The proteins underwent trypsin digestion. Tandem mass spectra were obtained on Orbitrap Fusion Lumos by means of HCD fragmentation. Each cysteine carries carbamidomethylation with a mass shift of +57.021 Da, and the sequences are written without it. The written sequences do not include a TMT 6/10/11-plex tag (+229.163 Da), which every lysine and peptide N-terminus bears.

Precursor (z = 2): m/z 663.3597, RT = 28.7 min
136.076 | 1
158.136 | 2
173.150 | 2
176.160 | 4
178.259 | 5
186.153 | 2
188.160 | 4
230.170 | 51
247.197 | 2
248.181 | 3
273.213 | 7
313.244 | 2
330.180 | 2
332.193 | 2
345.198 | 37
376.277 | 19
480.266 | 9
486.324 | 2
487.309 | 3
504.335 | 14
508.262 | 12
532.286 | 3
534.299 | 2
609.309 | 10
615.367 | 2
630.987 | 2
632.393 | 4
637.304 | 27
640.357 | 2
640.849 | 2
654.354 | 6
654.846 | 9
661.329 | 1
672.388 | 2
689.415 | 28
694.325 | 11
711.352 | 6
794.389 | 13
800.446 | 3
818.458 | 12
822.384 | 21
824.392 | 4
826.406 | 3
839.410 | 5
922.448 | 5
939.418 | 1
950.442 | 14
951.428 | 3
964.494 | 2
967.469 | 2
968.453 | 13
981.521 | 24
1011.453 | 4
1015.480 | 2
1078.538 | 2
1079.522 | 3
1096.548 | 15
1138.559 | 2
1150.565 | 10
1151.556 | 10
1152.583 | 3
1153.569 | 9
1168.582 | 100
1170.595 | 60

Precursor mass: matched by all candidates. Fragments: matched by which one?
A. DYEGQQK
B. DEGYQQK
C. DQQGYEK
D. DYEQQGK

(A)
Series b and y, matched ions: 12 for A, 8 for B, 4 for C and 8 for D.

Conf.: 0.99
Assigned peaks:
- 376.277: y1
- 504.335: y2
- 632.393: y3
- 689.415: y4
- 818.458: y5
- 981.521: y6
- 345.198: b1
- 508.262: b2
- 637.304: b3
- 694.325: b4
- 822.384: b5
- 950.442: b6
- 486.324: y2-H2O
- 487.309: y2-NH3
- 615.367: y3-NH3
- 672.388: y4-NH3
- 800.446: y5-H2O
- 964.494: y6-NH3
- 480.266: a2
- 609.309: a3
- 794.389: a5
- 922.448: a6
- 654.354: p-H2O++
- 654.846: p-NH3++
- 136.076: Y immonium
- 230.170: tag ion